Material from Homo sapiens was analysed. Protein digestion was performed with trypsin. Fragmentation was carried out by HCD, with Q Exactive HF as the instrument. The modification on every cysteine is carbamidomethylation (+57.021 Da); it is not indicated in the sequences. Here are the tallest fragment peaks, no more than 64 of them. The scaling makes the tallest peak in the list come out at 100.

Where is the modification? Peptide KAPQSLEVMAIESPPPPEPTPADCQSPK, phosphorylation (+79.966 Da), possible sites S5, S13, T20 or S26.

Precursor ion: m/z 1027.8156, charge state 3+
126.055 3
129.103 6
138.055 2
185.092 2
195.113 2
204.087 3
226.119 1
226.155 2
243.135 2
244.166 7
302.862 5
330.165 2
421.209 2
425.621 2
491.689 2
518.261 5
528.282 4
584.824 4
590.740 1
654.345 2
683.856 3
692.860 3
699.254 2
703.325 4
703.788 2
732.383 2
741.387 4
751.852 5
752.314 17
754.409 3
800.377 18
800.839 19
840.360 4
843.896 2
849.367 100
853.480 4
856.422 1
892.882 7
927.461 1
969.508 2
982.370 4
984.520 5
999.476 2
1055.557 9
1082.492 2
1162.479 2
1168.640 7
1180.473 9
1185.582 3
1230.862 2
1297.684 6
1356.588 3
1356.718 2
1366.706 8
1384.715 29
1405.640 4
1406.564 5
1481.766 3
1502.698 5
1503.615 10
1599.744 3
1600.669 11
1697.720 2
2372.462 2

The peptide is KAPQSLEVMAIESPPPPEPTPADCQS[Phospho]PK; the site is S26. What is seen for y8^2 at 491.689, y5 at 699.254 and y8 at 982.370 fits S26 and does not fit T20. With the modification on S26 there is a fit to y14^2 at 800.839, y15^2 at 849.367 and b13 at 1384.715; with it on S13 there is not. y14^2 at 800.839, y15^2 at 849.367 and b13 at 1384.715 can be explained by S26 but not by S5.

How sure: 99%
Labelled peaks: y1-18 129.103, SP internal 185.092, PP internal 195.113, PQ internal 226.119, y2-18 226.155, LE internal 243.135, y2 244.166, SLE internal 330.165, PPPE internal 421.209, y8^2 491.689, PPPPE internal 518.261, b10^2 528.282, b11^2 584.824, y10^2 590.740, PQSLEV internal 654.345, b13-18^2 683.856, b13^2 692.860, y5 699.254, y13-98^2 703.325, y12^2 703.788, b14-18^2 732.383, b14^2 741.387, y14-98^2 751.852, y13^2 752.314, b7 754.409, y15-98^2 800.377, y14^2 800.839, y15-18^2 840.360, y16-98^2 843.896, y15^2 849.367, b8 853.480, y16^2 892.882, y8 982.370, b9 984.520, b10 1055.557, y10-98 1082.492, b11 1168.640, y10 1180.473, b12 1297.684, a13 1356.718, b13-18 1366.706, b13 1384.715, y13-98 1405.640, y12 1406.564, b14 1481.766, y14-98 1502.698, y13 1503.615, y15-98 1599.744, y14 1600.669, y15 1697.720